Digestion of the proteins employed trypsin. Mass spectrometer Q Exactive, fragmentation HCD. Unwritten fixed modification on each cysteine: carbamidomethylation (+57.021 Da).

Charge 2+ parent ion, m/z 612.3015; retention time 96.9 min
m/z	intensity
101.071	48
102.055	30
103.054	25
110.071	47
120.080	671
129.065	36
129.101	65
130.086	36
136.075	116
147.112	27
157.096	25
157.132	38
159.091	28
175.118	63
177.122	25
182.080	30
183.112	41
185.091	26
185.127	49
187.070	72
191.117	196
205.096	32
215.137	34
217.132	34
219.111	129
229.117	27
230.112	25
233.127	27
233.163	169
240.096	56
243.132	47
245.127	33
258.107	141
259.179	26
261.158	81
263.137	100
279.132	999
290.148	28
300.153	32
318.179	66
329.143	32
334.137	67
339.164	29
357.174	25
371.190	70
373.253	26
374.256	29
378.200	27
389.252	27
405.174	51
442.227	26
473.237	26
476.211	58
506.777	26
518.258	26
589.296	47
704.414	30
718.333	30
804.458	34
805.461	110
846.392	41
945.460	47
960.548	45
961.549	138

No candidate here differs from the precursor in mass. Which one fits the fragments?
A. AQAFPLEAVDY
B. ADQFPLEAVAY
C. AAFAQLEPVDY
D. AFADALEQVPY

D
The matched b and y ions number 1 for A, 2 for B, 2 for C and 11 for D.

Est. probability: 99%
Marked peaks:
y1 182.080
y2 279.132
y3 378.200
b2 219.111
b3 290.148
b4 405.174
b5 476.211
b6 589.296
b7 718.333
b8 846.392
b9 945.460
a2 191.117
int. AL-CO 157.132
int. AL 185.127
int. AD 187.070
int. LE-CO 215.137
int. EQ-CO 230.112
int. EQ-H2O 240.096
int. LE 243.132
int. EQ 258.107
int. DAL 300.153
int. FAD 334.137
int. EQV-H2O 339.164
int. EQV 357.174
int. LEQ 371.190
int. ALEQ 442.227
immonium Q 101.071
immonium E 102.055
immonium F 120.080
immonium Y 136.075